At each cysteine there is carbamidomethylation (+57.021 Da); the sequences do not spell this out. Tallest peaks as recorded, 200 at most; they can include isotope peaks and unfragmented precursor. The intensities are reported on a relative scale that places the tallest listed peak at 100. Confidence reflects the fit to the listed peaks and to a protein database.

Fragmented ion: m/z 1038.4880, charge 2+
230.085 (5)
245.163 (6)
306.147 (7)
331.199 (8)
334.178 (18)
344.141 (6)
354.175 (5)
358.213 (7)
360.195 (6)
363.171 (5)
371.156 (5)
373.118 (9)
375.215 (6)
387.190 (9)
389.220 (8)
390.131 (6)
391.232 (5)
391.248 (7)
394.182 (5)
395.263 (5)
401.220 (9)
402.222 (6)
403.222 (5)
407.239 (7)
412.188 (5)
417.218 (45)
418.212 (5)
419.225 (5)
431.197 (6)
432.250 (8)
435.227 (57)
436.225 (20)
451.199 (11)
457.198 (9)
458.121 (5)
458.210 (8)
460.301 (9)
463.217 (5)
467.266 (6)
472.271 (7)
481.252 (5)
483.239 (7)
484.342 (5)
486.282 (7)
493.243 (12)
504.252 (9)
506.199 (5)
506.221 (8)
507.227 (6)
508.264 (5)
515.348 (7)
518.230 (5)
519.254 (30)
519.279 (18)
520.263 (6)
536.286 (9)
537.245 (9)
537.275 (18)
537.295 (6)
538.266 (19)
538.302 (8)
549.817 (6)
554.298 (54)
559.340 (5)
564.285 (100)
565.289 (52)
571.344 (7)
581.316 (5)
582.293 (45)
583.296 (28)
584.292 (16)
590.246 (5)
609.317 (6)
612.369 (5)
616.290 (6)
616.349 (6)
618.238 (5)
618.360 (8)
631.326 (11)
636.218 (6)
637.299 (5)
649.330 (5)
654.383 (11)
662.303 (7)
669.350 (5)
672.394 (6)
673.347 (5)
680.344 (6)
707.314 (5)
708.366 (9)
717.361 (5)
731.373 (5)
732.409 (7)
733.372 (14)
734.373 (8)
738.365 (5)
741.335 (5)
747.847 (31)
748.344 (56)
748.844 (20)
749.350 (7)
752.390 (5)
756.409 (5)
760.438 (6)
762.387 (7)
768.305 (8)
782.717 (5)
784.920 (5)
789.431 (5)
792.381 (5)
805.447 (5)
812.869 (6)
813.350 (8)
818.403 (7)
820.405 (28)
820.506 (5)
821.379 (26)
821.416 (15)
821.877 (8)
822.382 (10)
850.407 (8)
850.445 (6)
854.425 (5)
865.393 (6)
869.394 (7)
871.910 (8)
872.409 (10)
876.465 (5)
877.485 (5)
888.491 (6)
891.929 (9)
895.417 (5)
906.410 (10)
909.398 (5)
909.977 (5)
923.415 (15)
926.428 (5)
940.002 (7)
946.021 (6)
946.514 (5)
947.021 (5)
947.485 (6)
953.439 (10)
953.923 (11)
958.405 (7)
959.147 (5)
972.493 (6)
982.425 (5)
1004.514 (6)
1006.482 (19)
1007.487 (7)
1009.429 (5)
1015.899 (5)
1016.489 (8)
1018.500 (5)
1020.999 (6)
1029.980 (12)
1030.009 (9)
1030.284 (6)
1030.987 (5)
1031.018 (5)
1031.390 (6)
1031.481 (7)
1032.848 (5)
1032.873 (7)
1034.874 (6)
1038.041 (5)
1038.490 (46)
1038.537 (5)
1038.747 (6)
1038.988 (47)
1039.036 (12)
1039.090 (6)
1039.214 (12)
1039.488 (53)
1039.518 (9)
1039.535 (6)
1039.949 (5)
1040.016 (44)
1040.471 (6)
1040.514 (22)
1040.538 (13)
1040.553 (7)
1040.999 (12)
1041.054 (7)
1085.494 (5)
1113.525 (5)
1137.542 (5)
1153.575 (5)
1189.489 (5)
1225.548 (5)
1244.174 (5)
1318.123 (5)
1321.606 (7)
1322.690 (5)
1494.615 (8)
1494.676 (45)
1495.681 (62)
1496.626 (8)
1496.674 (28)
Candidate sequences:
- GLYTFPDEFWSDVSDVAK (99%)
Modified residues: none; Molecular formula: C97H134N20O31; Precursor error: +4.4 ppm; Intensity explained: 45%; Bonds covered: 11 of 17; Order not shown by the fragments: G1-L2, P6-E8, D15-K18
Identified fragments:
* 334.18 = b3
* 412.19 = int YTF
* 417.22 = b4-H2O
* 432.25 = y4
* 435.23 = b4
* 519.28 = y5
* 554.30 = a5
* 564.29 = b5-H2O
* 565.29 = b5-H2O isotope
* 582.29 = b5
* 583.30 = b5 isotope
* 618.36 = y6
* 733.37 = y7
* 734.37 = y7 isotope
* 747.85 = y13(2+)
* 748.34 = y13(2+) isotope
* 748.84 = y13(2+) 2nd isotope
* 749.35 = y13(2+) 3rd isotope
* 812.87 = y14-NH3(2+)
* 820.41 = y8
* 821.38 = y14(2+)
* 821.42 = y8 isotope
* 821.88 = y14(2+) isotope
* 822.38 = y14(2+) 2nd isotope
* 871.91 = y15(2+)
* 872.41 = y15(2+) isotope
* 895.42 = a8
* 923.42 = b8
* 953.44 = y16(2+)
* 1006.48 = y9
* 1007.49 = y9 isotope
* 1029.98 = prec-NH3(2+)
* 1038.49 = prec(2+)
* 1038.99 = prec(2+) isotope
* 1153.58 = y10
* 1494.68 = y13
* 1495.68 = y13 isotope
* 1496.67 = y13 2nd isotope

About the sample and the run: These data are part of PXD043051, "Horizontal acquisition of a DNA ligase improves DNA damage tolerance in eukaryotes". Sample species: Adineta vaga. Recorded for this sample: material: whole animal soluble protein extract. Enzymatic digestion was performed using trypsin. The instrument in this experiment was timsTOF Pro.